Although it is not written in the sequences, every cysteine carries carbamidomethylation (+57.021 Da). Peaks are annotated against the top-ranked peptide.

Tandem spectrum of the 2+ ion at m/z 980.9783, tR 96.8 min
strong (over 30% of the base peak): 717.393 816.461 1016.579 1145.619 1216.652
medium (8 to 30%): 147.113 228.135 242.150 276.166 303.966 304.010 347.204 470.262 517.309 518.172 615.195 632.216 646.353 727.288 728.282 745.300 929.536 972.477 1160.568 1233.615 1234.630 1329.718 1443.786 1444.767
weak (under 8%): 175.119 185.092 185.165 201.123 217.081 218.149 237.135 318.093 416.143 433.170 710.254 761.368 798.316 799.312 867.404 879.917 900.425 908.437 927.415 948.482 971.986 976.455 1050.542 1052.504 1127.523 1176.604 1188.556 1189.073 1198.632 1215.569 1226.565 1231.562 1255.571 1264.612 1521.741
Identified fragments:
y1+	175.119
internal-SL	201.123
b2+	217.081
internal-NI	228.135
internal-GLA	242.150
y2+	276.166
y3+	347.204
internal-N(+0.98)GEN	416.143
y5+	517.309
b5+	518.172
b6-NH3+	615.195
b6+	632.216
y6+	646.353
y7+	717.393
b7-H2O+	727.288
b7-NH3+	728.282
b7+	745.300
b8-H2O+	798.316
b8-NH3+	799.312
y8+	816.461
y9+	929.536
prec-NH3++	972.477
y10+	1016.579
y11+	1145.619
y12-H2O+	1198.632
y12+	1216.652
b12-H2O+	1226.565
y14+	1443.786
Peptide candidates:
1. DTN(+0.98)GENIAESLVAEGLATR - 0.95
Modifications: deamidation on N3; Molecular formula: C80H133N23O34; Share of listed intensity explained: 65%; Bond coverage: 14 of 18; Source protein: Staphylococcal nuclease domain-containing protein 1 (SND1, Q863B3); Organism: Bos taurus; Precursor neutral mass: 1959.942 Da

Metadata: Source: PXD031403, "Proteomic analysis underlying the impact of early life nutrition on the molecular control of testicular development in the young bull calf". The sample was obtained from Bos taurus. Conditions of this sample: material: testes parenchyma. Protease used: trypsin. Spectra were acquired by HCD fragmentation; the instrument was Q Exactive.